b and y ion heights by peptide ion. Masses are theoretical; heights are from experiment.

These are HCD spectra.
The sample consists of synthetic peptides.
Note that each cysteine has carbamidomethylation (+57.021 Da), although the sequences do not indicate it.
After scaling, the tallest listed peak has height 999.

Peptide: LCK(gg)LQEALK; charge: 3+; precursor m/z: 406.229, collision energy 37
#1 147.113:999 "y1"
#2 258.634:20 "b3 2+"
#3 260.197:470 "y2"
#4 274.122:280 "b2"
#5 315.176:10 "b4 2+"
#6 331.234:400 "y3"
#7 460.277:330 "y4"
#8 516.260:190 "b3"
#9 588.335:230 "y5"
#10 629.344:20 "b4"
#11 701.419:290 "y6"

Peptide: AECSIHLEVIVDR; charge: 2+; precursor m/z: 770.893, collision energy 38
#1 175.119:969 "y1"
#2 201.087:430 "b2"
#3 290.146:110 "y2"
#4 361.118:220 "b3"
#5 389.214:170 "y3"
#6 448.150:100 "b4"
#7 490.780:300 "y8 2+"
#8 502.298:210 "y4"
#9 547.322:20 "y9 2+"
#10 561.234:40 "b5"
#11 601.367:410 "y5"
#12 670.853:80 "y11 2+"
#13 698.293:150 "b6"
#14 730.409:699 "y6"
#15 735.375:30 "y12 2+"
#16 811.377:70 "b7"
#17 843.493:949 "y7"
#18 940.419:80 "b8"
#19 980.552:999 "y8"
#20 1039.488:80 "b9"
#21 1093.636:180 "y9"
#22 1152.572:20 "b10"
#23 1180.668:170 "y10"
#24 1340.699:70 "y11"
#25 1366.667:20 "b12"

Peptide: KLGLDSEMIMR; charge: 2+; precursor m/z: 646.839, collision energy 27
#1 175.119:122 "y1"
#2 242.186:133 "b2"
#3 299.208:22 "b3"
#4 306.159:22 "y2"
#5 412.292:89 "b4"
#6 419.243:33 "y3"
#7 527.319:144 "b5"
#8 550.284:100 "y4"
#9 614.351:11 "b6"
#10 679.327:33 "y5"
#11 743.393:33 "b7"
#12 766.359:289 "y6"
#13 874.434:11 "b8"
#14 881.386:300 "y7"
#15 987.518:44 "b9"
#16 994.470:100 "y8"
#17 1051.491:999 "y9"
#18 1118.558:44 "b10"
#19 1164.575:610 "y10"

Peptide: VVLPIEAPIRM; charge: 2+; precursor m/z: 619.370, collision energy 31
#1 150.058:10 "y1"
#2 199.144:729 "b2"
#3 312.228:110 "b3"
#4 409.281:20 "b4"
#5 415.234:20 "y7 2+"
#6 463.760:999 "y8 2+"
#7 516.296:140 "y4"
#8 520.302:390 "y9 2+"
#9 587.333:190 "y5"
#10 716.376:380 "y6"
#11 829.460:140 "y7"
#12 926.513:979 "y8"
#13 1039.597:140 "y9"

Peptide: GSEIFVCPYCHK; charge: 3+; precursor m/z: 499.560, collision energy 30
#1 145.061:150 "b2"
#2 147.113:60 "y1"
#3 274.103:110 "b3"
#4 284.172:90 "y2"
#5 352.663:90 "y5 2+"
#6 387.187:30 "b4"
#7 432.678:430 "y6 2+"
#8 444.202:140 "y3"
#9 482.212:120 "y7 2+"
#10 534.256:20 "b5"
#11 555.747:300 "y8 2+"
#12 607.266:90 "y4"
#13 612.289:110 "y9 2+"
#14 676.810:30 "y10 2+"
#15 704.318:999 "y5"
#16 864.349:539 "y6"
#17 963.418:210 "y7"
#18 1110.486:100 "y8"

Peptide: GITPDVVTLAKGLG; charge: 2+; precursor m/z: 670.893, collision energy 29
#1 171.113:400 "b2"
#2 189.123:20 "y2"
#3 246.145:30 "y3"
#4 272.160:310 "b3"
#5 374.240:140 "y4"
#6 445.277:140 "y5"
#7 535.316:999 "y11 2+"
#8 548.324:30 "b11 2+"
#9 558.361:100 "y6"
#10 576.835:50 "b12 2+"
#11 583.309:50 "b6"
#12 585.840:450 "y12 2+"
#13 633.377:10 "b13 2+"
#14 659.409:350 "y7"
#15 682.377:30 "b7"
#16 758.477:270 "y8"
#17 857.545:90 "y9"
#18 972.572:70 "y10"
#19 1069.625:480 "y11"
#20 1095.641:10 "b11"
#21 1152.662:20 "b12"
#22 1170.673:60 "y12"